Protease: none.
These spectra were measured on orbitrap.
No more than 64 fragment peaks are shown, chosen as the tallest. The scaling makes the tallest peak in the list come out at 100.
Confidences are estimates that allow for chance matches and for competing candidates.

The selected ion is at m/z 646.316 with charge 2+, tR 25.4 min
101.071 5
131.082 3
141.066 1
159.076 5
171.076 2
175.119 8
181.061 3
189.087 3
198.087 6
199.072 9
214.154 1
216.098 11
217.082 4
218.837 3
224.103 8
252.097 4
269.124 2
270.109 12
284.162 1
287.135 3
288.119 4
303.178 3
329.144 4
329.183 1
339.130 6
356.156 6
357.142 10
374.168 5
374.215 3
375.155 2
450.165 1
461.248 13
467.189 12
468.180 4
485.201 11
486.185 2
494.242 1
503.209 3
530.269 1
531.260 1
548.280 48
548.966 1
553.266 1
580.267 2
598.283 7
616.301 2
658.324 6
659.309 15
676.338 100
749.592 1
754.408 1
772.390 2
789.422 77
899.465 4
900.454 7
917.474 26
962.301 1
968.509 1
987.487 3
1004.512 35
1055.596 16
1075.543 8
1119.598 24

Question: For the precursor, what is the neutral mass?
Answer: 1290.617 Da, obtained as 2 × (m/z − 1.00728).

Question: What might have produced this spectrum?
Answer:
1. ESASQIQSSAQR [0.99]

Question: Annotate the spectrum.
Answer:
y1: 175.119
y2: 303.178
y3: 374.215
y4: 461.248
y5: 548.280
y6: 676.338
y7: 789.422
y8: 917.474
y9: 1004.512
y10: 1075.543
b2: 217.082
b3: 288.119
b4: 375.155
b5: 503.209
y5-H2O: 530.269
y6-H2O: 658.324
y6-NH3: 659.309
y7-NH3: 772.390
y8-H2O: 899.465
y8-NH3: 900.454
y9-NH3: 987.487
y9-NH3++: 494.242
b2-H2O: 199.072
b3-H2O: 270.109
b4-H2O: 357.142
b5-H2O: 485.201
b5-NH3: 486.185
b6-H2O: 598.283
a2: 189.087
internal SA-CO: 131.082
internal SA-H2O: 141.066
internal SA: 159.076
internal SQ-H2O: 198.087
internal SQ: 216.098
internal ASQ-H2O: 269.124
internal ASQ: 287.135
internal SQI: 329.183
internal SASQ: 374.168
imm Q: 101.071

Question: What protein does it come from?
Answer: Laminin subunit beta-3 (LAMB3, Q13751), residues 858 to 869.

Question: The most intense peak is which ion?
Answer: The ion y6 accounts for m/z 676.338: the last 6 residues (QSSAQR), charge 1+.